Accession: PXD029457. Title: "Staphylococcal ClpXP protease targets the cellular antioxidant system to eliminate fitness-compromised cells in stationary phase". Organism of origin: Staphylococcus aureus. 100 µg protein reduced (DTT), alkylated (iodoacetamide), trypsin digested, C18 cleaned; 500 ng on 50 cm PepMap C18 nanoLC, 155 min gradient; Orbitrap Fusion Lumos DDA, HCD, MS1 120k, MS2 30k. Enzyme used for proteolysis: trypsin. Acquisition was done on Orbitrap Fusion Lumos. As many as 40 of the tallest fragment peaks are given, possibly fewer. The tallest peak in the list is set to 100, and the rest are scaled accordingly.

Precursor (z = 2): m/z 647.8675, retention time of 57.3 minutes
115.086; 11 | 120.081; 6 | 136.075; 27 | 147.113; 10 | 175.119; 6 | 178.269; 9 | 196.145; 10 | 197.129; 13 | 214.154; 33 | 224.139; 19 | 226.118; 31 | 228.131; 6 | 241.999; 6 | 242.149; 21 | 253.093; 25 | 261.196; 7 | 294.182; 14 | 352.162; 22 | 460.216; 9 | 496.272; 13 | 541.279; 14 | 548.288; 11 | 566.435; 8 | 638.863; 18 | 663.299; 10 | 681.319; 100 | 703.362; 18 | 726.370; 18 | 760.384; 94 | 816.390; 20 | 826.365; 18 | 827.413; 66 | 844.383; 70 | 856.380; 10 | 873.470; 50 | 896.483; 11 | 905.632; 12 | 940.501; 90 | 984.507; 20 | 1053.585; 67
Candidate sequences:
1) QLILTETTTFK (0.99)
Molecular formula: C59H99N13O19
Calculated mass: 1293.7180 Da
Precursor mass error: +1.9 ppm
Cleavages seen: 7 of 10
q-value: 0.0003
Measured neutral mass: 1293.720 Da
Peak annotations:
- 147.11: y1 +K
- 294.18: y2 +F
- 496.27: y4 +TT
- 726.37: y6 +ET
- 827.41: y7 +T
- 940.50: y8 +L
- 1053.59: y9 +I
- 242.15: b2 +QL
- 224.14: b2-H2O
- 214.15: a2
- 638.86: parent-H2O^2
- 120.08: immonium F